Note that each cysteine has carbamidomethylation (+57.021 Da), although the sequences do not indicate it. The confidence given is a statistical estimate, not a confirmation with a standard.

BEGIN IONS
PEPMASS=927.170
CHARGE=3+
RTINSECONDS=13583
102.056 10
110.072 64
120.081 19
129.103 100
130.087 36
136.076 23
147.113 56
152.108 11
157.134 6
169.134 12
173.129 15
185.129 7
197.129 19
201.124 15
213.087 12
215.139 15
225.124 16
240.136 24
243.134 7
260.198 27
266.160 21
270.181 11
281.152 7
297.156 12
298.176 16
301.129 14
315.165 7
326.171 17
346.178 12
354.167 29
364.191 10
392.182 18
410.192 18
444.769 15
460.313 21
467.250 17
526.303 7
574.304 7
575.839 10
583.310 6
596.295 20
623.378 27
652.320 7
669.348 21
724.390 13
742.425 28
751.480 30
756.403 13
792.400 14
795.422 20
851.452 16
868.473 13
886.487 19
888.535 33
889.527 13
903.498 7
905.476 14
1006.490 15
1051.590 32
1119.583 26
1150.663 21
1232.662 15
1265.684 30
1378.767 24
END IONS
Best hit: (+42.01)-M(+15.99)LTELEKALNSIIDVYHKYSLIK
Certainty: 99%
Intensity explained: 49%; Bonds covered: 11 of 22; Organism: Homo sapiens; Measured neutral mass: 2778.488 Da
Peak identities:
102.06: Imm-E
110.07: Imm-H
129.10: y1-H2O
130.09: y1-NH3
136.08: Imm-Y
147.11: y1
260.20: y2
297.16: int. LNS-H2O
315.17: int. LNS
444.77: y7^2
460.31: y4
526.30: y8^2
575.84: y9^2
623.38: y5
751.48: y6
888.54: y7
903.50: y15^2
1006.49: b17-NH3^2
1051.59: y8
1150.66: y9
1265.68: y10
1378.77: y11

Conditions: The sample was obtained from Homo sapiens. Digestion enzyme: trypsin. Frag. method: HCD.